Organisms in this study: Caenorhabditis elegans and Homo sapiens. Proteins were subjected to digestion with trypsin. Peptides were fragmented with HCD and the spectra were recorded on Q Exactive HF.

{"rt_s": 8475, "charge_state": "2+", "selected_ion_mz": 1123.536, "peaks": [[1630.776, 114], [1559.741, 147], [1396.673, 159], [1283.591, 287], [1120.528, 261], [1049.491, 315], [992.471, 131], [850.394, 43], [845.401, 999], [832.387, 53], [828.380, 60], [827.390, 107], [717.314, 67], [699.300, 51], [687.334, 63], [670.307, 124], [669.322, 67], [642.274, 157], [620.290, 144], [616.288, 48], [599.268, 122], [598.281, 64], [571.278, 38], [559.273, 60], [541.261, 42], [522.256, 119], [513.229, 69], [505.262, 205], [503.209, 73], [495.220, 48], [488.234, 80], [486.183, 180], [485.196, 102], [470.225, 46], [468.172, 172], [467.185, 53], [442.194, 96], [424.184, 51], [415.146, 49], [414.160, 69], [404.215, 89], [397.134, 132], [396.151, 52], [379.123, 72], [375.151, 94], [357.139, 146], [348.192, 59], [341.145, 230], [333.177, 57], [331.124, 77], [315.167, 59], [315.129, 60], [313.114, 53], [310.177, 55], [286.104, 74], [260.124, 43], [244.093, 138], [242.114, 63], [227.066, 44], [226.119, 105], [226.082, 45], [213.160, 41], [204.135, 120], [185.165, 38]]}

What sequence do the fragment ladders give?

The precursor's neutral mass is 2245.057 Da, given m/z 1123.536 and charge 2+.

Reading the y ions from the C-terminus, with water plus a proton (19.018) as the start:
y2 204.135: +185.117 = a gap, perhaps G + K
y3 333.177: +129.042 = E
y4 404.215: +71.038 = A
y5 505.262: +101.047 = T
y6 620.290: +115.028 = D
y8 845.401: +225.111 = a gap, perhaps P + Q
y9 992.471: +147.070 = F
y10 1049.491: +57.020 = G
y11 1120.528: +71.037 = A
y12 1283.591: +163.063 = Y
y13 1396.673: +113.082 = L/I
y14 1559.741: +163.068 = Y
y15 1630.776: +71.035 = A
Whole peptide (MH+) minus the last y ion: 615.29 = a stretch of undetermined residues

b series | from N-terminus | start H+ (1.007):
b2 244.093: +243.086 = a gap, perhaps D + Q, or E + N, or G + W
b3 331.124: +87.031 = S
b5 503.209: +172.085 = a gap, perhaps A + T
b6 616.288: +113.079 = L/I
b7 687.334: +71.046 = A
b8 850.394: +163.060 = Y

Putting the steps together: [243.086 Da]S[172.085 Da]LAYLYAGF[225.111 Da]DTAE[185.117 Da]. This is not a full sequence. Mass does not tell L from I, so L stands for either.

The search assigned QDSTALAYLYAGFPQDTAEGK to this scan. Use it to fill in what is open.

- QD: calculated 243.086, observed 243.086
- TA: calculated 172.085, observed 172.085
- PQ: calculated 225.111, observed 225.111
- GK: calculated 185.116, observed 185.117
Calculated mass 2245.054 Da; observed 2245.057 Da.

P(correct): 0.99
What each peak is:
- 204.135: y2
- 226.082: b2-H2O
- 226.119: internal PQ
- 227.066: b2-NH3
- 242.114: internal STA-H2O
- 244.093: b2
- 260.124: internal STA
- 313.114: b3-H2O
- 315.167: y3-H2O
- 331.124: b3
- 333.177: y3
- 341.145: internal PQD
- 348.192: internal LAY
- 375.151: internal DSTA
- 404.215: y4
- 414.160: b4-H2O
- 415.146: b4-NH3
- 442.194: internal PQDT
- 485.196: b5-H2O
- 486.183: b5-NH3
- 488.234: y5-NH3
- 503.209: b5
- 505.262: y5
- 513.229: internal PQDTA
- 598.281: b6-H2O
- 599.268: b6-NH3
- 616.288: b6
- 620.290: y6
- 642.274: internal PQDTAE
- 669.322: b7-H2O
- 670.307: b7-NH3
- 687.334: b7
- 827.390: y8-H2O
- 828.380: y8-NH3
- 832.387: b8-H2O
- 845.401: y8
- 850.394: b8
- 992.471: y9
- 1049.491: y10
- 1120.528: y11
- 1283.591: y12
- 1396.673: y13
- 1559.741: y14
- 1630.776: y15